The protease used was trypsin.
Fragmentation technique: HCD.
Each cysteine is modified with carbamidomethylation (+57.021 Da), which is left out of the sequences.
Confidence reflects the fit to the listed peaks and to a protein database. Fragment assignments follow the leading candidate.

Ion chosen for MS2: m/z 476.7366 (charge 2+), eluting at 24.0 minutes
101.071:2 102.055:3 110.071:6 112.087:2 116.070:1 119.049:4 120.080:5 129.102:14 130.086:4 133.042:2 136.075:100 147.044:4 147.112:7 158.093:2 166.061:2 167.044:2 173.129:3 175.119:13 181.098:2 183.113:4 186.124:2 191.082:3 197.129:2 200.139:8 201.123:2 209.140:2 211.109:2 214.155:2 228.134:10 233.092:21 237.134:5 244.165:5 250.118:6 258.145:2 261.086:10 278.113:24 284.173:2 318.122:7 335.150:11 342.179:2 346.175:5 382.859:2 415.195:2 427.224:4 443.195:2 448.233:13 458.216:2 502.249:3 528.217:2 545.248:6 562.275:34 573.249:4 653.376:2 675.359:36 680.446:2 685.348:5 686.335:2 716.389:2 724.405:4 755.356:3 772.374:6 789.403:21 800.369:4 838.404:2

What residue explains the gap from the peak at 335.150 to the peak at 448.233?
The match is leucine or isoleucine (L/I): gap 113.083, residue mass 113.084.

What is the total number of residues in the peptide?
Its length is 7 residues.

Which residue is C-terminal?
Arginine (R)

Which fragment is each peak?
y1 at 175.12, y2 at 335.15, y3 at 448.23, y4 at 562.28, y5 at 675.36, y6 at 789.40, b2 at 278.11, y1-17 at 158.09, y2-17 at 318.12, y4-17 at 545.25, y6-17 at 772.37, b2-17 at 261.09, a2 at 250.12, internal-NI-28 at 200.14, internal-NI at 228.13, internal-NIN at 342.18, imm. R-17 at 112.09, imm. C(cam) at 133.04, imm. Y at 136.08

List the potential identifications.
1. YNINICR, probability 99%

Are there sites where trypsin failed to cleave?
Missed sites: 0.

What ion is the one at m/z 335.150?
m/z 335.150: y2, the last 2 residues (CR), charge 1+.

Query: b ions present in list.
b2.